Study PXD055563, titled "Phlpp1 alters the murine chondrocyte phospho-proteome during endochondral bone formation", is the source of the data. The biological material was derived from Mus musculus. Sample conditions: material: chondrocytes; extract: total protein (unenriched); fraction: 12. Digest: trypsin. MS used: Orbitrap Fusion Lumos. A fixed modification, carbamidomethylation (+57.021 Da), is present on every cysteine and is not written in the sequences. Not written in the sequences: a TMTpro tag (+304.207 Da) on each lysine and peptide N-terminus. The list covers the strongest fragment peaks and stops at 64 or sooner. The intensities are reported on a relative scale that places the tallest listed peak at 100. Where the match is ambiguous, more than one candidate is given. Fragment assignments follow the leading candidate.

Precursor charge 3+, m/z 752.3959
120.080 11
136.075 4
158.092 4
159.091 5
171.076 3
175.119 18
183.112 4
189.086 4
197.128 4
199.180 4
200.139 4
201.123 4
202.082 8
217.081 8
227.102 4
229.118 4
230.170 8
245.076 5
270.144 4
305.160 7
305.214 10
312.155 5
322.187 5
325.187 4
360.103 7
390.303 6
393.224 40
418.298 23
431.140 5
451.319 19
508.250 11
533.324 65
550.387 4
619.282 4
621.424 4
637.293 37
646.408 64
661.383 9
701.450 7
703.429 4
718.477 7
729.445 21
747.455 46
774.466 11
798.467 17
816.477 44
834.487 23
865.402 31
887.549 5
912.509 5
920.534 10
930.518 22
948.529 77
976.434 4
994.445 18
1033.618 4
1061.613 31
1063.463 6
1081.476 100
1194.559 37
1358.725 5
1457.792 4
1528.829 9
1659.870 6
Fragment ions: 1081.48 (y_9), 948.53 (b_6), 533.32 (b_2), 646.41 (b_3), 747.46 (b_4), 816.48 (b_5-H2O), 393.22 (y_3), 1194.56 (y_10), 637.29 (y_5), 1061.61 (b_7), 865.40 (y_7), 834.49 (b_5), 418.30 (b_1), 930.52 (b_6-H2O), 729.45 (b_4-H2O), 175.12 (y_1), 994.45 (y_8), 120.08 (immonium F), 508.25 (y_4), 920.53 (a_6), 305.21 (cleaved tag), 217.08 (int SE), 202.08 (int SN), 360.10 (int DED), 305.16 (y_2-NH3), 1063.46 (y_9-H2O), 390.30 (a_1), 322.19 (y_2), 245.08 (int DE), 431.14 (int DEDA), 201.12 (int IS), 1033.62 (a_7), 229.12 (int DL), 189.09 (int TS), 619.28 (y_5-H2O), 183.11 (int IS-H2O), 158.09 (y_1-NH3), 976.43 (y_8-H2O), 171.08 (int TS-H2O)
Top hit: IDLTSNLISEIDEDAFR
Match confidence: firm, 99%
Competing matches: nothing close
Mods: only the fixed ones | Precursor mass error: +0.2 ppm | From protein: Epiphycan (Epyc, P70186) | Position in protein: 172-188 | Observed mass: 2254.166 Da